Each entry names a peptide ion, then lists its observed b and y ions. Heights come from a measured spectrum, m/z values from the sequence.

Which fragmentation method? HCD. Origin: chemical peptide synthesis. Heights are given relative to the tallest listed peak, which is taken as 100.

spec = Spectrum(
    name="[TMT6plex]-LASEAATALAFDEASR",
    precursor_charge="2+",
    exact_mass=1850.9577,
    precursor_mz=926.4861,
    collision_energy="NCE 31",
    x=np.array([462.231, 343.254, 414.291, 630.366, 701.403, 772.440, 333.188, 944.525, 175.119, 501.323, 1057.609, 873.488, 795.363, 1080.532, 1222.606, 1128.646, 908.447, 1151.569, 979.484, 1438.681, 1509.718, 724.326, 1390.742, 577.258, 262.151, 1351.649, 1275.715, 1519.784, 1677.853]),
    int=np.array([100, 69, 52, 48, 35, 31, 27, 25, 22, 22, 21, 20, 17, 17, 16, 15, 14, 14, 13, 11, 11, 10, 10, 9, 6, 5, 3, 3, 1]),
    label=["y4", "b1", "b2", "b4", "b5", "b6", "y3", "b8", "y1", "b3", "b9", "b7", "y7", "y10", "y12", "b10", "y8", "y11", "y9", "y14", "y15", "y6", "b12", "y5", "y2", "y13", "b11", "b13", "b15"]
)

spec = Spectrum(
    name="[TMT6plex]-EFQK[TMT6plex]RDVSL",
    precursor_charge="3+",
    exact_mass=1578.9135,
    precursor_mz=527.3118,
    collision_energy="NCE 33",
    x=np.array([219.134, 496.302, 359.213, 611.361, 506.281]),
    int=np.array([100, 75, 50, 50, 25]),
    label=["y2", "b4^2", "b1", "y8^2", "b2"]
)

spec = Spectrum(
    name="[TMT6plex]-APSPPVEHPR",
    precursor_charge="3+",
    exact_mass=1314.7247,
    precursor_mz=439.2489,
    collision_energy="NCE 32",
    x=np.array([485.292, 734.394, 538.273, 416.227, 637.342, 301.207, 409.231, 272.172, 367.701, 175.119, 398.260, 831.447, 205.119, 778.466, 907.509]),
    int=np.array([100, 73, 24, 23, 22, 19, 16, 13, 12, 6, 3, 3, 2, 2, 2]),
    label=["b3", "y6", "y4", "y7^2", "y5", "b1", "y3", "y2", "y6^2", "y1", "b2", "y7", "y3^2", "b6", "b7"]
)

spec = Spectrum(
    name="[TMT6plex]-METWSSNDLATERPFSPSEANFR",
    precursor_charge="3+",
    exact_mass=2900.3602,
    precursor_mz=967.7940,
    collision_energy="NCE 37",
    x=np.array([861.434, 1151.548, 490.253, 175.119, 507.267, 1180.514, 591.301, 361.211, 654.328, 820.395, 777.380, 864.412, 907.427, 1290.597, 1198.057, 1206.564, 1364.635, 875.917, 322.187, 1156.041, 1271.086, 1019.485, 1063.001, 951.444, 1041.494, 1054.495, 1133.536, 1293.598, 436.230, 636.310, 723.342, 769.373, 804.892, 918.947, 975.969, 1065.487, 1364.132, 576.278, 718.849, 997.978]),
    int=np.array([100, 61, 53, 47, 44, 42, 36, 33, 29, 29, 27, 20, 18, 15, 14, 14, 14, 12, 11, 11, 11, 9, 9, 8, 8, 8, 8, 6, 5, 5, 5, 5, 5, 5, 5, 5, 5, 3, 3, 3]),
    label=["y15^2", "y10", "b2", "y1", "y4", "b8", "b3", "b1", "y11^2", "y7", "b4", "b5", "y8", "b21^2", "b19^2", "y21^2", "b10", "b13^2", "y2", "y20^2", "y22^2", "y18^2", "y19^2", "b6", "b16^2", "y9", "b18^2", "b9", "y3", "y5", "y6", "y13^2", "y14^2", "y16^2", "y17^2", "b7", "b22^2", "y10^2", "y12^2", "b15^2"]
)

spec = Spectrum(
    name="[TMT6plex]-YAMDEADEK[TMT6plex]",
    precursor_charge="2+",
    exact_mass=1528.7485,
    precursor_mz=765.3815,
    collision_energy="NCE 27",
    x=np.array([505.318, 1025.445, 710.338, 820.425, 376.276, 393.234, 464.271, 1137.530, 595.311, 839.381, 1154.487, 1066.492, 620.345, 691.382, 935.452]),
    int=np.array([100, 67, 66, 60, 54, 37, 29, 25, 24, 22, 22, 20, 19, 19, 15]),
    label=["y2", "b7", "b4", "y5", "y1", "b1", "b2", "y8", "b3", "b5", "b8", "y7", "y3", "y4", "y6"]
)

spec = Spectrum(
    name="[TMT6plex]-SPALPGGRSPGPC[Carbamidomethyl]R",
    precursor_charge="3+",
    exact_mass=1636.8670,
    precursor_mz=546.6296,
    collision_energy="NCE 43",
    x=np.array([485.292, 317.202, 175.119, 598.376, 586.277, 661.343, 673.309, 520.756, 483.290, 603.843, 489.224, 432.202, 293.642, 577.298, 732.385, 1040.505, 414.255, 612.817, 335.150, 443.719, 526.806, 809.472]),
    int=np.array([100, 47, 39, 39, 34, 28, 20, 18, 15, 13, 9, 6, 5, 5, 5, 4, 3, 3, 2, 2, 2, 2]),
    label=["b3", "b1", "y1", "b4", "y5", "y13^2", "y6", "y10^2", "b8^2", "b11^2", "y4", "y3", "y5^2", "y11^2", "b13^2", "y10", "b2", "y12^2", "y2", "y8^2", "b9^2", "b7"]
)

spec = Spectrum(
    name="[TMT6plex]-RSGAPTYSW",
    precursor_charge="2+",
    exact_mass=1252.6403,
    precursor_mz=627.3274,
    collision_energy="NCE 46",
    x=np.array([205.097, 601.362, 292.129, 349.711, 530.325, 799.462, 301.185, 400.235, 698.415, 473.303, 962.526]),
    int=np.array([100, 56, 49, 47, 31, 30, 26, 18, 11, 9, 5]),
    label=["y1", "b4", "y2", "b5^2", "b3", "b6", "b4^2", "b6^2", "b5", "b2", "b7"]
)

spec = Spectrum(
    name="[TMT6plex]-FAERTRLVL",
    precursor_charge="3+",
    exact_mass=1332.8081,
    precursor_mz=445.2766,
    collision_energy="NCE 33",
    x=np.array([132.102, 379.256, 448.276, 577.318, 377.239, 601.403, 367.213, 231.170, 479.296, 495.788, 500.355]),
    int=np.array([100, 97, 63, 53, 50, 47, 43, 27, 23, 13, 10]),
    label=["y1", "y6^2", "b2", "b3", "b1", "y5", "b4^2", "y2", "y8^2", "b6^2", "y4"]
)

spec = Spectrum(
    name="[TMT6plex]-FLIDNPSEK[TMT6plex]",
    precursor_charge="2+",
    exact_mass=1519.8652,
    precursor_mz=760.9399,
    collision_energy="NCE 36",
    x=np.array([718.434, 689.403, 377.239, 490.323, 803.446, 376.276, 832.477, 918.473, 603.407, 1031.557, 1144.641, 505.318, 1145.604, 592.350, 1016.561, 345.205]),
    int=np.array([100, 87, 82, 76, 67, 42, 39, 36, 29, 22, 18, 15, 13, 11, 4, 2]),
    label=["b4", "y4", "b1", "b2", "y5", "y1", "b5", "y6", "b3", "y7", "y8", "y2", "b8", "y3", "b7", "y4^2"]
)

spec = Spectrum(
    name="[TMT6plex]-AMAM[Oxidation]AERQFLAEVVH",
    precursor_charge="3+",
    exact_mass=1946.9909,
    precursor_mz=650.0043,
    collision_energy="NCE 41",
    x=np.array([156.077, 255.145, 797.900, 301.207, 432.248, 697.860, 641.318, 733.378, 471.756, 567.784, 650.320, 723.364, 354.214, 503.754, 721.357, 847.434]),
    int=np.array([100, 11, 11, 10, 6, 6, 5, 5, 3, 3, 3, 2, 1, 1, 1, 1]),
    label=["y1", "y2", "b12^2", "b1", "b2", "b10^2", "b9^2", "b11^2", "y8^2", "b8^2", "b4", "y12^2", "y3", "b7^2", "b5", "b13^2"]
)